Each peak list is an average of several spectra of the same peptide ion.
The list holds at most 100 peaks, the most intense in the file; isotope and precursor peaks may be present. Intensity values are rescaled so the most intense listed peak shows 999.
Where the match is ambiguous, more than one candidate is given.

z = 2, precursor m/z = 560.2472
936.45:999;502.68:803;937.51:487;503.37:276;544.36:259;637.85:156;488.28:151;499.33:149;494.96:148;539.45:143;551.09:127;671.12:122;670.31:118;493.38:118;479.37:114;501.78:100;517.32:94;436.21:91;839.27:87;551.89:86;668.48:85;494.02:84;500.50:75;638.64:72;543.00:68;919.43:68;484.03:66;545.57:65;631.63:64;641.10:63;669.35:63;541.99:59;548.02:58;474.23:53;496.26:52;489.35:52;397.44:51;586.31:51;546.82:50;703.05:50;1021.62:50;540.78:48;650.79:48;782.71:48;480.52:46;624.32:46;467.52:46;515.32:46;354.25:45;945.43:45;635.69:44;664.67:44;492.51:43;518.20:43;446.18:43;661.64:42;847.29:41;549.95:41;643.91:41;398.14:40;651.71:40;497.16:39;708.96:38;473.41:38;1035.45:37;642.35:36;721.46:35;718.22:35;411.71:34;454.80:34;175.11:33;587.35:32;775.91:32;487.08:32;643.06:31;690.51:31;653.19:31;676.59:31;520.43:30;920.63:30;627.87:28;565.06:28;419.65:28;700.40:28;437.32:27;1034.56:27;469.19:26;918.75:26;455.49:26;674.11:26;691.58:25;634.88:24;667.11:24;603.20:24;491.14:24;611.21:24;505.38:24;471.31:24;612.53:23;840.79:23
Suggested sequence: (+28.03)-GPGNYS(+79.97)FNK(+28.03)
Est. probability: 0.99
Elemental formula: C48H71N12O17P
Calculated mass: 1118.4798 Da
Explained intensity: 25%
Order taken from the database: P2-N4, F7-N8
Annotation:
y1: 175.11
b4: 354.25
y3: 436.21
y3 isotope: 437.32
b5-H2O: 499.33
y4-H3PO4: 505.38
b5: 517.32
b5 isotope: 518.20
prec-H2O²⁺: 551.09
y5-H3PO4: 668.48
y7-H3PO4: 839.27
b8-H3PO4: 847.29
y7-H2O: 919.43
y8-H3PO4: 936.45
b8: 945.43
y8: 1034.56

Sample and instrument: The sample material stems from Arabidopsis thaliana. Precursors were fragmented using CID. MS2 resolution: low (0.5 m/z tolerance).